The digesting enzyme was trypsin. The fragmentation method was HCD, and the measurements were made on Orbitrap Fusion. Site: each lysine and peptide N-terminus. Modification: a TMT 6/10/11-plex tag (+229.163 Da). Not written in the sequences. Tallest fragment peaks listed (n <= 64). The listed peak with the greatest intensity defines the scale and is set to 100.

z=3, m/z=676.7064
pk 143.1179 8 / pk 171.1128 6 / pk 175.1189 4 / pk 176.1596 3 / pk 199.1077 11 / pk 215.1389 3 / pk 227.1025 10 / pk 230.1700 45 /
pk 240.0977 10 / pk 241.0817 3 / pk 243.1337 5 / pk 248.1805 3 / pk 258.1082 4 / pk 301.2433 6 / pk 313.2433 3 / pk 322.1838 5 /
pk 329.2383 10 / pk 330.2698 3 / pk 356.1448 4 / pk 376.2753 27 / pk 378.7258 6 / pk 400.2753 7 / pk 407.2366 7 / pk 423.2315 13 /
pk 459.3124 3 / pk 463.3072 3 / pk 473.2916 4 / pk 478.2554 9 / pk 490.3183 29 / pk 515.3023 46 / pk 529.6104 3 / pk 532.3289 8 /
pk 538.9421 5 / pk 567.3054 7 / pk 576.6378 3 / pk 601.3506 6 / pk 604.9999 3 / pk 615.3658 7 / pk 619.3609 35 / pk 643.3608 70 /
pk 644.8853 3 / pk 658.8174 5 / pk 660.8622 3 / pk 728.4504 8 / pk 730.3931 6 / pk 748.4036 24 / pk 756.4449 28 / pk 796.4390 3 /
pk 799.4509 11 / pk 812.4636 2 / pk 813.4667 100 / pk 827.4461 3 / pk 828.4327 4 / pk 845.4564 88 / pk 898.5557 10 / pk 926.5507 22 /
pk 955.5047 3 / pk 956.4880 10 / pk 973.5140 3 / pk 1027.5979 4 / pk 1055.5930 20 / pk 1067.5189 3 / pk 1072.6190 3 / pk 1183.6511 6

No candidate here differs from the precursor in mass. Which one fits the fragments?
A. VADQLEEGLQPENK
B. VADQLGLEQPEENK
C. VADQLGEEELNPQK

Candidate B: VADQLGLEQPEENK. Match counts for b and y ions: 8 for A, 16 for B and 7 for C.

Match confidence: 0.99
Fragment matches:
143.1179 → internal-LG-CO
171.1128 → internal-LG
199.1077 → internal-PE-CO
215.1389 → internal-LE-CO
227.1025 → internal-PE
230.1700 → tag ion
240.0977 → internal-EQ-H2O
243.1337 → internal-LE
258.1082 → internal-EQ
301.2433 → a1
329.2383 → b1
356.1448 → internal-PEE
376.2753 → y1
400.2753 → b2
423.2315 → y5^2+
473.2916 → y2-NH3
478.2554 → y6-H2O^2+
490.3183 → y2
515.3023 → b3
601.3506 → y3-H2O
615.3658 → a4
619.3609 → y3
643.3608 → b4
728.4504 → a5
730.3931 → y4-H2O
748.4036 → y4
756.4449 → b5
796.4390 → b6-NH3
813.4667 → b6
827.4461 → y5-H2O
828.4327 → y5-NH3
845.4564 → y5
898.5557 → a7
926.5507 → b7
955.5047 → y6-H2O
956.4880 → y6-NH3
973.5140 → y6
1027.5979 → a8
1055.5930 → b8
1183.6511 → b9